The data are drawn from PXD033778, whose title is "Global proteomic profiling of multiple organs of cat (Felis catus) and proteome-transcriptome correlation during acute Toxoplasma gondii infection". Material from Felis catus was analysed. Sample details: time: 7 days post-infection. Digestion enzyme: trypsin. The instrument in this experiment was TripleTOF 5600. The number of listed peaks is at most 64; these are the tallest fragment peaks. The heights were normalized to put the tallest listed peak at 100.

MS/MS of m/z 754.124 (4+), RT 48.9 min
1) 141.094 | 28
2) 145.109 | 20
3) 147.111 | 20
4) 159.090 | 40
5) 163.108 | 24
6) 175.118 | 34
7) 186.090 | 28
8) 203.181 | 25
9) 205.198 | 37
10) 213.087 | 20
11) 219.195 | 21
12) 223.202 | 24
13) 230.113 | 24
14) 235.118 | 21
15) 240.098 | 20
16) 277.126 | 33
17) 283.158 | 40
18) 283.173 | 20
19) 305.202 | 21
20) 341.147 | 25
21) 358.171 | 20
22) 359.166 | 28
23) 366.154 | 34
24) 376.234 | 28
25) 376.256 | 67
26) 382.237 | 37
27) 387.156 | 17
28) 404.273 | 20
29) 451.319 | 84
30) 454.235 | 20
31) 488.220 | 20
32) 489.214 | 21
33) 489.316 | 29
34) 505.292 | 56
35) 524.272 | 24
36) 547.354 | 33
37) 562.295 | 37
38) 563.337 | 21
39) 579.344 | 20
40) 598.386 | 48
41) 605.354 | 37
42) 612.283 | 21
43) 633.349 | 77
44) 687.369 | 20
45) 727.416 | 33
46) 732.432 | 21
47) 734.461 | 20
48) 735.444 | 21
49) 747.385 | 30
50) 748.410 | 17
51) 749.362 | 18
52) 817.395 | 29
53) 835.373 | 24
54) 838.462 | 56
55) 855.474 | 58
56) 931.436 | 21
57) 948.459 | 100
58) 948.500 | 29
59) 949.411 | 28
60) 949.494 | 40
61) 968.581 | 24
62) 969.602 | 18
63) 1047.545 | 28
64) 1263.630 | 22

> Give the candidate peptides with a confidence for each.
1. [iTRAQ8plex]-AEGANSNVFSMFEQTQIQEFK[iTRAQ8plex] 0.99

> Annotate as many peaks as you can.
358.171	internal QTQ
376.256	b1
451.319	y1
505.292	b2
598.386	y2
605.354	a4
633.349	b4
727.416	y3
747.385	b5
817.395	b6-17
838.462	y4-17
855.474	y4
931.436	b7-17
948.459	b7
968.581	y5
1047.545	b8
1263.630	b10-18

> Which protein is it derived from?
Myosin light chain 2 (A0ABI7XUC6), residues 10 to 30; it is shared, with other genes numbering 2.

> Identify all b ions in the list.
b1, b2, b4, b5, b7 and b8.